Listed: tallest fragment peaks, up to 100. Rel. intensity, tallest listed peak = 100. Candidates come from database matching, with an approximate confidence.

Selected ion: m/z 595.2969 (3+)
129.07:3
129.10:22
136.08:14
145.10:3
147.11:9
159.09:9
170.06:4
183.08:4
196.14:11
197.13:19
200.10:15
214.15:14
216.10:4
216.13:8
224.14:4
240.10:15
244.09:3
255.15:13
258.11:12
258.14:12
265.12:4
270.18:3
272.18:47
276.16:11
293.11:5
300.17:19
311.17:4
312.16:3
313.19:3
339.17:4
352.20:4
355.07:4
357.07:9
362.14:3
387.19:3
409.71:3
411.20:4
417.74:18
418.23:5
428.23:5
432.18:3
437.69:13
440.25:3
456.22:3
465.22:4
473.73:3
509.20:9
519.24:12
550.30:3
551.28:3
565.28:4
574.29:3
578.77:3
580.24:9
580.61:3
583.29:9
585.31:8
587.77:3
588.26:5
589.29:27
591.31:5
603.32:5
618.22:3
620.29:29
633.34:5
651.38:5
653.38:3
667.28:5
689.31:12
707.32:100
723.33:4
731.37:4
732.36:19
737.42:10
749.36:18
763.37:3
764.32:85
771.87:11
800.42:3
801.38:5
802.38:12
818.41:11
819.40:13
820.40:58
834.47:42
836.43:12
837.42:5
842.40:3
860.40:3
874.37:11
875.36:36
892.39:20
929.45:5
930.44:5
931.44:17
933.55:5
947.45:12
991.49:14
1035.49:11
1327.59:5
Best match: QLSKYESQLSTNEEK, probability 99%
Monoisotopic mass: 1782.8636 Da
Matched intensity: 46%
Bonds covered: 10 of 14
Taxon: Homo sapiens
Order not fixed by the main ion series: Q1-L2, S3-K4, Y5-E6, N12-E13
Peaks accounted for: 129.10 is y1-H2O+, 136.08 is imm(Y), 147.11 is y1+, 214.15 is a2+, 216.10 is int. SQ, 216.13 is int. SK, 224.14 is b2-H2O+, 244.09 is int. NE, 258.14 is y2-H2O+, 265.12 is int. YE-CO, 276.16 is y2+, 293.11 is int. YE, 311.17 is b3-H2O+, 312.16 is b3-NH3+, 387.19 is y3-H2O+, 409.71 is b7-H2O++, 432.18 is int. STNE, 440.25 is b4-NH3+, 473.73 is b8-H2O++, 519.24 is y4+, 574.29 is b10-NH3++, 589.29 is precursor-H2O+++, 603.32 is b5-NH3+, 620.29 is y5+, 689.31 is y6-H2O+, 707.32 is y6+, 731.37 is b6-H2O+, 732.36 is b6-NH3+, 763.37 is y13-NH3++, 771.87 is y13++, 802.38 is y7-H2O+, 818.41 is b7-H2O+, 819.40 is b14++, 820.40 is y7+, 836.43 is b7+, 930.44 is y8-H2O+, 931.44 is y8-NH3+, 947.45 is b8-NH3+, 1035.49 is y9+, 1327.59 is y11+

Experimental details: Material from Homo sapiens was analysed. Experimental condition: strain: U2OS; extract: His10-SUMO-2 conjugate purification (denaturing). Digestion was done with trypsin. The fragmentation method was HCD.